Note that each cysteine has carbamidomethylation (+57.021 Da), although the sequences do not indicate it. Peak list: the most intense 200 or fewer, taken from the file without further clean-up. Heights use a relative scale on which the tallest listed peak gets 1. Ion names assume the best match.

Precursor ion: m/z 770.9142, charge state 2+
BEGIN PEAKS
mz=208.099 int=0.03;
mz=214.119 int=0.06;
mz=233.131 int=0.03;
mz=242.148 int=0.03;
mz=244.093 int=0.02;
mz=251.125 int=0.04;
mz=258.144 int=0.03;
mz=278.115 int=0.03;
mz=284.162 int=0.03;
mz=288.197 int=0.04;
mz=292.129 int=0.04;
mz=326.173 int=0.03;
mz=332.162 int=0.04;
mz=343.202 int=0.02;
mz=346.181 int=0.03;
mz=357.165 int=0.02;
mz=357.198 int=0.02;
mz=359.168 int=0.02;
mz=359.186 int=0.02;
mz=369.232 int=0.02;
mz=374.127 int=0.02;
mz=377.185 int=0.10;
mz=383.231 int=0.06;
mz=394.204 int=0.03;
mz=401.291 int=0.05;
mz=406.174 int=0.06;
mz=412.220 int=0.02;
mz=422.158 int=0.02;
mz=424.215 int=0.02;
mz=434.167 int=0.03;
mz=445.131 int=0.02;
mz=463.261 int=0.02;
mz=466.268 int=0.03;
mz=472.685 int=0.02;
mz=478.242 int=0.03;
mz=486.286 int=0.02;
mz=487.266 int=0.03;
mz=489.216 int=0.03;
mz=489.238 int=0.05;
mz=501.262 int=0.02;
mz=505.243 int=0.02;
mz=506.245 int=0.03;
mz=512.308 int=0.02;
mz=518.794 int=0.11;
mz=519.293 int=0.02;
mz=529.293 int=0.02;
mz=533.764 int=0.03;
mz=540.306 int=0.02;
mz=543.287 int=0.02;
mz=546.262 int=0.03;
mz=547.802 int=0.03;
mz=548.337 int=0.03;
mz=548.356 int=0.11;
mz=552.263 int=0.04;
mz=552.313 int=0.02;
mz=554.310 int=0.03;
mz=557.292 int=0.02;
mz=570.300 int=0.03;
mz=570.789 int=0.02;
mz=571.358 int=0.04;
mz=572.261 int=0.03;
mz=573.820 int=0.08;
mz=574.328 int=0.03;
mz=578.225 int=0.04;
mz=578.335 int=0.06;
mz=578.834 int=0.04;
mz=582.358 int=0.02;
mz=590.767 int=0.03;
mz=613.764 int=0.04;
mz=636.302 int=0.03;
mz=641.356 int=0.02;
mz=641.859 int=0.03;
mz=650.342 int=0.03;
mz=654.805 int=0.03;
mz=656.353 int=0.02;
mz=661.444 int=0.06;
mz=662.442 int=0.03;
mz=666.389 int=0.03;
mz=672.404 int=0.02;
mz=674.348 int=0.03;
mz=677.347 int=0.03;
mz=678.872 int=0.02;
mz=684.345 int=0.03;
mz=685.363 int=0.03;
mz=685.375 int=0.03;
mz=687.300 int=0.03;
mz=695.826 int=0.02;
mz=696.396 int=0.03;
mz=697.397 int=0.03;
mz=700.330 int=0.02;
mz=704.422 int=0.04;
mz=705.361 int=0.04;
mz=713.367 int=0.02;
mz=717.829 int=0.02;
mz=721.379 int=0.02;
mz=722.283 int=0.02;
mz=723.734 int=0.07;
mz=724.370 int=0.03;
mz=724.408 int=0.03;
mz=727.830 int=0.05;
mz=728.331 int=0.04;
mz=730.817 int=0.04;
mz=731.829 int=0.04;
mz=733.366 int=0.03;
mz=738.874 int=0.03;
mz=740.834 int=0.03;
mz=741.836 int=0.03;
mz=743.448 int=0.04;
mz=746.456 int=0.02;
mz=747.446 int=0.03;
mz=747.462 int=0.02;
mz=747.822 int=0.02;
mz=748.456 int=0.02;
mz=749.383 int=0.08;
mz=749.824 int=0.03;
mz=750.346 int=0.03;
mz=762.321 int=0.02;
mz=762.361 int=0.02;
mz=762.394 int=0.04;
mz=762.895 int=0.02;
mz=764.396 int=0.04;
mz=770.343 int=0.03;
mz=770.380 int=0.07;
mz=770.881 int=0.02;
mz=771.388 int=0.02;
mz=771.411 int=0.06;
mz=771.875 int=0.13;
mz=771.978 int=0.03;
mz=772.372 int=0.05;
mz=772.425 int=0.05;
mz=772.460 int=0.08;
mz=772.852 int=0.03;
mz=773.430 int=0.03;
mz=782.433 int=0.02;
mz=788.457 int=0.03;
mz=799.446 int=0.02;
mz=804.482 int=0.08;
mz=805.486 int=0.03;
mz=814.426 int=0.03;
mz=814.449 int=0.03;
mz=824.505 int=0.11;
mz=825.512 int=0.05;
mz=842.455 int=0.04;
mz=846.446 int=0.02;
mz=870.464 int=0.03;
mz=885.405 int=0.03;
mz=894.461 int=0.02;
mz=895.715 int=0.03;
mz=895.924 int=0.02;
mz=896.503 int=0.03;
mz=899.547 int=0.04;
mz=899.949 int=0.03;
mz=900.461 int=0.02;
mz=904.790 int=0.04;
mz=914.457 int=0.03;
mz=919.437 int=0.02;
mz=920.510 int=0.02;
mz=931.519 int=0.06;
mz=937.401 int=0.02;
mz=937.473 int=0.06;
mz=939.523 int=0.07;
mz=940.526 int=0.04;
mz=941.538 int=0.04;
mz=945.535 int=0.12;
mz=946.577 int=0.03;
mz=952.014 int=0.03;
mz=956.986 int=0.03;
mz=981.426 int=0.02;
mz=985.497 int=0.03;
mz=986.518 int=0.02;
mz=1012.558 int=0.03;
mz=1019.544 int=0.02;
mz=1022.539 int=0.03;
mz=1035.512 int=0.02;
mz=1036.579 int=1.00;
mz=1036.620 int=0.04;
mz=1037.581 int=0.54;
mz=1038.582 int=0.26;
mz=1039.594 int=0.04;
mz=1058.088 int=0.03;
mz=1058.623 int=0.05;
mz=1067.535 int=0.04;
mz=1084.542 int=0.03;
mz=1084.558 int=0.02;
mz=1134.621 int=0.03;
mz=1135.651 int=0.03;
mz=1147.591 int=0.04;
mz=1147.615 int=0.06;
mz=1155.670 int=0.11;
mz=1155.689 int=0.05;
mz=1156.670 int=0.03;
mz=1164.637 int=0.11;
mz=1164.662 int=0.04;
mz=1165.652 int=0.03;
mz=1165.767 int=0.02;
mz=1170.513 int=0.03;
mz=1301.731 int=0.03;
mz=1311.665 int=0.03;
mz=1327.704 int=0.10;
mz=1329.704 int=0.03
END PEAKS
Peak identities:
* 401.291 = y3 +LLR
* 548.356 = y4 +F
* 661.444 = y5 +I
* 824.505 = y6 +Y
* 939.523 = y7 +D
* 1036.579 = y8 +P
* 518.794 = y8²⁺
* 1164.637 = y9 +Q
* 1327.704 = y10 +Y
* 721.379 = y11²⁺ +N
* 214.119 = b2 +VN
* 377.185 = b3 +Y
* 505.243 = b4 +Q
* 1019.544 = y8-NH3
* 1147.615 = y9-NH3
* 573.820 = y9-H2O²⁺
* 359.168 = b3-H2O
* 762.394 = p-NH3²⁺
* 406.174 = int(NYQ)
* 489.238 = int(PDYI)
* 636.302 = int(PDYIF)
* 749.383 = int(PDYIFL)
* 519.293 = y8²⁺+i
* 662.442 = y5+i
* 762.895 = p-NH3²⁺+i
* 825.512 = y6+i
* 940.526 = y7+i
* 941.538 = y7+2i
* 1037.581 = y8+i
* 1038.582 = y8+2i
* 1039.594 = y8+3i
Best hit: VNYQPDYIFLLR
Conf.: secure
Modifications: none
Elemental formula: C74H109N17O19
Calculated monoisotopic mass: 1539.8086 Da
Precursor mass error: +3.4 ppm
Explained intensity: 38%
Bond coverage: 9 of 11
Order taken from the database: L10-R12

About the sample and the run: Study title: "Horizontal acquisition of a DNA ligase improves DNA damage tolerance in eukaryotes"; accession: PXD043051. Sample from Adineta vaga. Sample details: material: whole animal soluble protein extract. enzyme=trypsin. The mass spectrometer was timsTOF Pro.